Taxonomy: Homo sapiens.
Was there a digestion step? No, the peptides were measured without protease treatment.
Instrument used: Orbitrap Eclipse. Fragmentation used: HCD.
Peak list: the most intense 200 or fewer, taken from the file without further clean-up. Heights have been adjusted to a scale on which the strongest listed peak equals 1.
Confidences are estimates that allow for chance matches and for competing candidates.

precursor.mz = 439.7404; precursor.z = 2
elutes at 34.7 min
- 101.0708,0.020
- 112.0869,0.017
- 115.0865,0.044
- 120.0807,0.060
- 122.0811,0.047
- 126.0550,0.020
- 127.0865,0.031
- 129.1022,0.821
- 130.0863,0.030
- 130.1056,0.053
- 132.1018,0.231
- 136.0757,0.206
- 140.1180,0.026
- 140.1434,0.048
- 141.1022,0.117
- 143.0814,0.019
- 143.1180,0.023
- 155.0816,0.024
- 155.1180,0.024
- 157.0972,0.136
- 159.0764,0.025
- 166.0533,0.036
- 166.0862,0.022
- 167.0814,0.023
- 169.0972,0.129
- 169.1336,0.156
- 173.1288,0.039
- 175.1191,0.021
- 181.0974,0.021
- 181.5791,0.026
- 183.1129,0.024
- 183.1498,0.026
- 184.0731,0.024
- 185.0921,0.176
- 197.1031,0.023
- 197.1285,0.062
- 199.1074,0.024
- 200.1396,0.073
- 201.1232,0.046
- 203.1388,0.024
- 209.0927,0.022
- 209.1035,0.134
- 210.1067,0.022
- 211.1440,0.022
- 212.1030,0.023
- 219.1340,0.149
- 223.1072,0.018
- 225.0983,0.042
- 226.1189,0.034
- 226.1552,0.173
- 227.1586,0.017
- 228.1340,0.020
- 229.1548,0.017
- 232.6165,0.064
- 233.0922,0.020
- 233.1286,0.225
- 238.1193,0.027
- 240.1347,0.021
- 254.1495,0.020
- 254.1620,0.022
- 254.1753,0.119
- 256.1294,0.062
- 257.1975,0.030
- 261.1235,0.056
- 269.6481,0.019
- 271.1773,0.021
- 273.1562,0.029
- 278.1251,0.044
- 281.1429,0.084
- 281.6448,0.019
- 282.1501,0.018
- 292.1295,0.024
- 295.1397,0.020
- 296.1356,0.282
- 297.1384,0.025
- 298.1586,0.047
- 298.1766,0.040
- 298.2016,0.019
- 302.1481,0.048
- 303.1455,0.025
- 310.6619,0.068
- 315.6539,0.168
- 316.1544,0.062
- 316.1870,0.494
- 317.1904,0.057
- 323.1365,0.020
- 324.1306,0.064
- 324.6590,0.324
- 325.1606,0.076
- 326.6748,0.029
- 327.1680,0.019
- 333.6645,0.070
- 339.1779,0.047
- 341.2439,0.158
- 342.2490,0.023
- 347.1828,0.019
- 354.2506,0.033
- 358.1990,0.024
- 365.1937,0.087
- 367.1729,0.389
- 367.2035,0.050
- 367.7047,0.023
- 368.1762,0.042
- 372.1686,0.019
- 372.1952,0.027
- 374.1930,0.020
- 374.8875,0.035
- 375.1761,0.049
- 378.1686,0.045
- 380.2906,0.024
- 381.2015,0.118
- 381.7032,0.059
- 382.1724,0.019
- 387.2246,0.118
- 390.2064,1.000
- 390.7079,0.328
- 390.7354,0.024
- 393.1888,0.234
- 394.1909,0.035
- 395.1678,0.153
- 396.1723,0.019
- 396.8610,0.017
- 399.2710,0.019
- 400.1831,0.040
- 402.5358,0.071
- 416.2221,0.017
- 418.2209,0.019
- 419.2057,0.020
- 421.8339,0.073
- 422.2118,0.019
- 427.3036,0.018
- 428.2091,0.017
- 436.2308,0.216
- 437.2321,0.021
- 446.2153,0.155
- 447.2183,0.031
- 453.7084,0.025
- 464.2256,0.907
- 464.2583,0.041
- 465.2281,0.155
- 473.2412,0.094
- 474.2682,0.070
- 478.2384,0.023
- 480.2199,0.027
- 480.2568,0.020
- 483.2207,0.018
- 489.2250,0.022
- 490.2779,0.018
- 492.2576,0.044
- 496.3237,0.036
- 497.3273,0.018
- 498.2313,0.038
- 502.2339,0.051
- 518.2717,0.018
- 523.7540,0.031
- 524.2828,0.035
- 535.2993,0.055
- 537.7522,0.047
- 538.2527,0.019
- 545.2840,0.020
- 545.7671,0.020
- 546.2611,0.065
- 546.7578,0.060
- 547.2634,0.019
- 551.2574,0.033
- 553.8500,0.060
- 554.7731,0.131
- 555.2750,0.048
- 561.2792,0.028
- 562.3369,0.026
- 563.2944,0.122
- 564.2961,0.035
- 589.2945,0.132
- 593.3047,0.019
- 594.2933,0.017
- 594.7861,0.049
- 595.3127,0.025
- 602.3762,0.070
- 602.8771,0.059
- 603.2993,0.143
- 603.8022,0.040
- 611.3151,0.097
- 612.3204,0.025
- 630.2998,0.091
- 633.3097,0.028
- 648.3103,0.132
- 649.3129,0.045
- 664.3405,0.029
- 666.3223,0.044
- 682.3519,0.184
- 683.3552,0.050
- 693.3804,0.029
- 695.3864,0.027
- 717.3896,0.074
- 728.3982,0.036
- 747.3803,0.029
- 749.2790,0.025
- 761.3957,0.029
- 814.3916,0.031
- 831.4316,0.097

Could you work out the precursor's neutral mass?
877.466 Da, found by subtracting 1.00728 from the m/z and multiplying the difference by 2.

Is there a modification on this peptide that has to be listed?
The answer is no.

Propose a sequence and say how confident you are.
VPASHAPSL
Confidence: 99%

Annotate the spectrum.
132.1018 = y1 | 169.1336 = a2 | 197.1285 = b2 | 201.1232 = y2-H2O | 219.1340 = y2 | 238.1193 = int PAS-H2O | 256.1294 = int PAS | 278.1251 = int ASH-H2O | 282.1501 = b6++ | 296.1356 = int ASH | 297.1384 = int ASH isotope | 298.1766 = y3-H2O | 316.1870 = y3 | 317.1904 = y3 isotope | 367.1729 = int ASHA | 368.1762 = int ASHA isotope | 374.1930 = b8++ | 381.2015 = y8-H2O++ | 381.7032 = y8-H2O++ isotope | 387.2246 = y4 | 390.2064 = y8++ | 390.7079 = y8++ isotope | 393.1888 = int PASH | 394.1909 = int PASH isotope | 464.2256 = int PASHA | 464.2583 = a5 | 465.2281 = int PASHA isotope | 492.2576 = b5 | 524.2828 = y5 | 535.2993 = a6 | 545.2840 = b6-H2O | 561.2792 = int PASHAP | 563.2944 = b6 | 564.2961 = b6 isotope | 593.3047 = y6-H2O | 611.3151 = y6 | 612.3204 = y6 isotope | 664.3405 = y7-H2O | 682.3519 = y7 | 683.3552 = y7 isotope | 747.3803 = b8 | 761.3957 = y8-H2O

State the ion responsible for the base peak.
The signal at m/z 390.2064 corresponds to y8++, namely the last 8 residues (PASHAPSL), charge 2+.

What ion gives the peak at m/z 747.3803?
The peak at m/z 747.3803 belongs to b8, i.e. the first 8 residues (VPASHAPS), charge 1+.

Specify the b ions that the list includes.
b2, b5, b6 and b8.

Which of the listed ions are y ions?
y1, y2, y3, y4, y5, y6, y7 and y8.